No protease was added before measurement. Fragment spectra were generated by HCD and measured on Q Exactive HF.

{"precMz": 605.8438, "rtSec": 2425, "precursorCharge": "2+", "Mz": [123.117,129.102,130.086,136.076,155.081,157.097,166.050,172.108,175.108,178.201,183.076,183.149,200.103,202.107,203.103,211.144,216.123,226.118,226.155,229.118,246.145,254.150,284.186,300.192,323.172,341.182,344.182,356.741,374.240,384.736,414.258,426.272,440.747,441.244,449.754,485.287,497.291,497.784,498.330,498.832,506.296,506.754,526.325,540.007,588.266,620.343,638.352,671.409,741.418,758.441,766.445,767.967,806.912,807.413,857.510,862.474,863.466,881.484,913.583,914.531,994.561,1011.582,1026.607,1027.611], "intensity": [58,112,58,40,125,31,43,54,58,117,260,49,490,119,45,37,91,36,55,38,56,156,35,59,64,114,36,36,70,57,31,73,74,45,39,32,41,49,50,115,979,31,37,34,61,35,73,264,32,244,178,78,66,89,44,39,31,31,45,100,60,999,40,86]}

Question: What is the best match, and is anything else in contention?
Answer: {"AQPGVSPSLKNL": 0.99}

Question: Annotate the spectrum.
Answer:
int(GV-CO)	129.102
int(PG)	155.081
int(GV)	157.097
a2	172.108
b2-NH3	183.076
b2	200.103
int(QP)	226.118
y2-NH3	229.118
y2	246.145
int(PGV)	254.150
int(PGVS)	341.182
y3	374.240
int(PSLK)	426.272
y10-H2O++	497.291
y10-NH3++	497.784
y10++	506.296
y6	671.409
y7-NH3	741.418
y7	758.441
y8	857.510
y9	914.531
y10-NH3	994.561
y10	1011.582

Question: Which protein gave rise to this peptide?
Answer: Ultraviolet-B-repressible protein (LOC112284044, A0A7I4EAW8), residues 87 to 98 (other genes whose proteins hold it: 1).

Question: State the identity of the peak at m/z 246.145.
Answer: m/z 246.145: y2, the last 2 residues (NL), charge 1+.

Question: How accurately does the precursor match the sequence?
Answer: Compared with the calculated m/z (605.8431), the error amounts to +1.1 ppm.